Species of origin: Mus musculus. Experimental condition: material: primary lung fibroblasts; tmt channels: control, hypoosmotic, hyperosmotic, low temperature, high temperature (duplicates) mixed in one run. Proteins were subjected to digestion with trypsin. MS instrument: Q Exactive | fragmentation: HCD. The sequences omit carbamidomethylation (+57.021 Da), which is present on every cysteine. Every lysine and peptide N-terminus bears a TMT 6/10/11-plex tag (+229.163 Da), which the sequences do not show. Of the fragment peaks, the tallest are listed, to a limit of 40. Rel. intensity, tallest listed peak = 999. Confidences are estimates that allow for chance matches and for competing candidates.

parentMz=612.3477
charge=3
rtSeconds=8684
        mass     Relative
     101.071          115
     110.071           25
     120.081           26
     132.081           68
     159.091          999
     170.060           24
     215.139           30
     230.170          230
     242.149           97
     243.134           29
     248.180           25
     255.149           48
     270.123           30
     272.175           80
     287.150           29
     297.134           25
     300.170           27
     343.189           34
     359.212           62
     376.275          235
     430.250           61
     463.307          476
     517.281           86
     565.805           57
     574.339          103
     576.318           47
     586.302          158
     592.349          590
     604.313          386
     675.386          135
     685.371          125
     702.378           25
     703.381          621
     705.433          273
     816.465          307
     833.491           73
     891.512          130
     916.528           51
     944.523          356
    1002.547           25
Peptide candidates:
1) EASSVLQWLESK (near certain, 99%)
Calculated mass: 1834.0242 Da
Precursor error: -1.6 ppm
Backbone bonds with an ion: 11 of 11
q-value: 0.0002
Stretches of unproven order: none
Assignments:
159.091  immonium W
703.381  b5
592.349  y3
463.307  y2
604.313  b4
944.523  b7
816.465  b6
705.433  y4
376.275  y1
230.170  intact tag
586.302  b4-H2O
675.386  a5
891.512  y5
685.371  b5-H2O
101.071  immonium Q
574.339  y3-H2O
242.149  int. LQ
517.281  b3
272.175  int. WL-CO
359.212  b1
430.250  b2
916.528  a7
576.318  a4
215.139  int. LE-CO
243.134  int. LE
300.170  int. WL
1002.547  y6-NH3